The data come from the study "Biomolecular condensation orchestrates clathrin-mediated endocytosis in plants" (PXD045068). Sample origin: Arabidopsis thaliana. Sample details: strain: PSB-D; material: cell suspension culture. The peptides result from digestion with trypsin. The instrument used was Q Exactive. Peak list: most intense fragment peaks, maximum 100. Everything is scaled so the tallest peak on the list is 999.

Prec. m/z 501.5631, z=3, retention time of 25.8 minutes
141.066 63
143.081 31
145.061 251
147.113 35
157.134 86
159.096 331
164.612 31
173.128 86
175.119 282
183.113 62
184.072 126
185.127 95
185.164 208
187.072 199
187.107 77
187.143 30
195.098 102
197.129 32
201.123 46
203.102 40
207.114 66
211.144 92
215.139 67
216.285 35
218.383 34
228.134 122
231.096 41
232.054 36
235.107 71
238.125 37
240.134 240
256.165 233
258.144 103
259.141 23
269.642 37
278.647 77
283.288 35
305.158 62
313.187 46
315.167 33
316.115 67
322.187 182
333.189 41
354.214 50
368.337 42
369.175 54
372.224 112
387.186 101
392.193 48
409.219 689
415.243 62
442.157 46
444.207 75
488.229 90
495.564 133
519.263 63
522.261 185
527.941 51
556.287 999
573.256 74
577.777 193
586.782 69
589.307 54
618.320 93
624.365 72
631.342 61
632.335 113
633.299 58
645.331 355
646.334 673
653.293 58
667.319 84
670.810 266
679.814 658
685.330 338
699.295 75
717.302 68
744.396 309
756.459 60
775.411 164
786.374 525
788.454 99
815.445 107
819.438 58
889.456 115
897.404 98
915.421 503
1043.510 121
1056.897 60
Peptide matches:
1) GSGEEKETEFSFR (confidence 99%)
Theoretical neutral mass: 1501.6685 Da
Mass error: -0.7 ppm
Cleavages seen: 10 of 12
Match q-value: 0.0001
Precursor neutral mass: 1501.667 Da
Peak identities: 556.287 y4, 409.219 y3, 679.814 y11(2+), 786.374 y6, 915.421 y7, 685.330 y5, 175.119 y1, 670.810 y11-H2O(2+), 145.061 b2, 240.134 internal-EK-H2O, 187.072 internal-GE, 577.777 y9-H2O(2+), 522.261 y8(2+), 322.187 y2, 495.564 precursor-H2O(3+), 184.072 b3-H2O, 1043.510 y8, 258.144 internal-EK, 387.186 internal-EEK, 897.404 y7-H2O, 667.319 y5-H2O, 278.647 y4(2+), 444.207 internal-GEEK, 699.295 b7-H2O, 235.107 internal-FS, 586.782 y9(2+), 717.302 b7, 316.115 internal-GEE, 207.114 internal-FS-CO, 305.158 y2-NH3, 369.175 internal-EEK-H2O, 392.193 y3-NH3, 442.157 b5-H2O, 231.096 internal-ET, 203.102 internal-ET-CO, 269.642 y4-H2O(2+)